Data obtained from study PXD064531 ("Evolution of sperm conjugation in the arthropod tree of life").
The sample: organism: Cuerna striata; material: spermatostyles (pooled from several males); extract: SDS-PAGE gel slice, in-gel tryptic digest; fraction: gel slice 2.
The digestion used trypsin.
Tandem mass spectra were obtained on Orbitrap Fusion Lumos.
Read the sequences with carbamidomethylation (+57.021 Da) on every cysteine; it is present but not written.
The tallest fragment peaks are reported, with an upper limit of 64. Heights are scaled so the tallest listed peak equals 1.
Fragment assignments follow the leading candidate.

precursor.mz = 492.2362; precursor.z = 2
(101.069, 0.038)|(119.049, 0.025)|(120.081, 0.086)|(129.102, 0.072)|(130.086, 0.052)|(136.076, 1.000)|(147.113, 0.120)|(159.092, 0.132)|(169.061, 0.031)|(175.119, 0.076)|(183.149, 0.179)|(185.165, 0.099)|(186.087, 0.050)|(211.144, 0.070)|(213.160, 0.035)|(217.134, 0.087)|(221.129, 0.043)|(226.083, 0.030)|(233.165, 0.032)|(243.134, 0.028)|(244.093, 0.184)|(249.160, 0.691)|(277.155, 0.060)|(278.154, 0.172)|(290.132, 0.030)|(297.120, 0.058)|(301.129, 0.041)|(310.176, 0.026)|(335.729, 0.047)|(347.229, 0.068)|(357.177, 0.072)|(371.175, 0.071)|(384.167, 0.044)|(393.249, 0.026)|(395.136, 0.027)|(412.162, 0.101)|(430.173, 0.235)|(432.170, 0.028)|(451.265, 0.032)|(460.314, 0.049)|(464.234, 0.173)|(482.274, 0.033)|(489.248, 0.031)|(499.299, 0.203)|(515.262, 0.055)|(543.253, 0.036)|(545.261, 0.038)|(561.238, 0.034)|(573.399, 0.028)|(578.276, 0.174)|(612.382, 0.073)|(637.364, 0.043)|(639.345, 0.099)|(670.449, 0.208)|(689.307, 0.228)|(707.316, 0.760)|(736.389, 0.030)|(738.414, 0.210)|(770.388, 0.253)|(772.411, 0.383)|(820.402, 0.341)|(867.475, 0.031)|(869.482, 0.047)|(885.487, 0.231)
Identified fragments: y1 (147.113); y2 (278.154); y3 (464.234); y4 (578.276); y5 (707.316); y6 (820.402); b2 (277.155); y1-H2O (129.102); y1-NH3 (130.086); y5-H2O (689.307); a2 (249.160); internal-EN-H2O (226.083); internal-IE (243.134); internal-EN (244.093); internal-NW (301.129); internal-IEN (357.177); internal-ENW-H2O (412.162); internal-ENW (430.173); internal-NWM (432.170); internal-IENW (543.253); immonium Y (136.076); immonium W (159.092)
Peptide: YIENWMK 99%
Mods: none
Molecular formula: C46H66N10O12S
Precursor error: -0.4 ppm
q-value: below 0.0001
Observed mass: 982.458 Da
Residues the ladder does not order: none